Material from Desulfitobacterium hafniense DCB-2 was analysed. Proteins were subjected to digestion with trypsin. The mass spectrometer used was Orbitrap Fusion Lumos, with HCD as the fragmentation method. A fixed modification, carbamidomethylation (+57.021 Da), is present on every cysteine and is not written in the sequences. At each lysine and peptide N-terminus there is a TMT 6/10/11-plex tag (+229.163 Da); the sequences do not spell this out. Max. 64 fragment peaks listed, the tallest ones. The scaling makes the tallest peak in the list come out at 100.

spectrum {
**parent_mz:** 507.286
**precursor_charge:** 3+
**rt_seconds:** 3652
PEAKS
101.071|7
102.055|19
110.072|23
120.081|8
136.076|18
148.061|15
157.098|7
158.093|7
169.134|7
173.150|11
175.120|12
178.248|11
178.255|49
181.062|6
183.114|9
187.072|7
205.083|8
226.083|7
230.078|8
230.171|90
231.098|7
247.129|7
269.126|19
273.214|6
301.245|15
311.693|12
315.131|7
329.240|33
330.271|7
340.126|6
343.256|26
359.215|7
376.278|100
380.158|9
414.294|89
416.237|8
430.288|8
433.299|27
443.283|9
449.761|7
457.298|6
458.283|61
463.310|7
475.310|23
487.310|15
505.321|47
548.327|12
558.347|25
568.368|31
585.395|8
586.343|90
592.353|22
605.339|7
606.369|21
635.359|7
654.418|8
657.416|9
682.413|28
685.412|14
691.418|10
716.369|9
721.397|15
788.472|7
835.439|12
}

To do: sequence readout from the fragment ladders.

The neutral mass of the precursor (m/z 507.286, 3+) is 1518.836 Da.

The y series goes from the C-terminus, and its starting value is water plus a proton (19.018):
y1 376.278: +357.260 = K(+229.16)
y2 505.321: +129.043 = E
y3 606.369: +101.048 = T
y4 721.397: +115.028 = D
y5 835.439: +114.042 = N
From: last y ion; to: whole peptide (MH+); difference: 684.40 = a gap, not read here

b ions: N-terminus first, starting mass one proton (1.007):
b1 329.240: +328.233 = V with the terminal +229.16
b2 458.283: +129.043 = E
b3 586.343: +128.060 = Q
b4 685.412: +99.069 = V

With a calculated mass of 1518.830 Da, VEQVNDTEK is the matched peptide.

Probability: 99%
Peak annotations:
immonium Q: 101.07
immonium E: 102.06
tag ion: 230.17
a1: 301.25
b1: 329.24
y1: 376.28
a2: 430.29
b2: 458.28
y2-H2O: 487.31
y2: 505.32
a3: 558.35
b3: 586.34
y3: 606.37
a4: 657.42
b4: 685.41
y4: 721.40
y5: 835.44